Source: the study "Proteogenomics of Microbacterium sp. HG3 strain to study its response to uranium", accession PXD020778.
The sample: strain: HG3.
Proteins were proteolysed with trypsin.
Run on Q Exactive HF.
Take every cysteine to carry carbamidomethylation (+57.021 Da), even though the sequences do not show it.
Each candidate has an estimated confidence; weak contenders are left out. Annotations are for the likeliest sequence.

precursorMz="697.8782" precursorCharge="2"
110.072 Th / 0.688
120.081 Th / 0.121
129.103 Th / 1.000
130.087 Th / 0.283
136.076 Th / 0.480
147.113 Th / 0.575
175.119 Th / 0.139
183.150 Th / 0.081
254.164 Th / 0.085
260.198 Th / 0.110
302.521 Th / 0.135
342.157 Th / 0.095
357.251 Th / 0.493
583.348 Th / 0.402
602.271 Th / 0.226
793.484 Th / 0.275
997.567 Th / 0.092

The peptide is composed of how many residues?
Residues: 12.

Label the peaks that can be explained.
147.113 = y1, 260.198 = y2, 357.251 = y3, 583.348 = y5, 793.484 = y7, 997.567 = y9, 602.271 = b5, 129.103 = y1-18, 130.087 = y1-17, 342.157 = HGF internal, 110.072 = imm H, 120.081 = imm F, 136.076 = imm Y

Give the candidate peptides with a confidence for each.
PYHGFPIPEPLK (confidence 99%)

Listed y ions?
y1, y2, y3, y5, y7 and y9.

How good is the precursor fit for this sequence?
A theoretical m/z of 697.8770 puts the error at +1.7 ppm.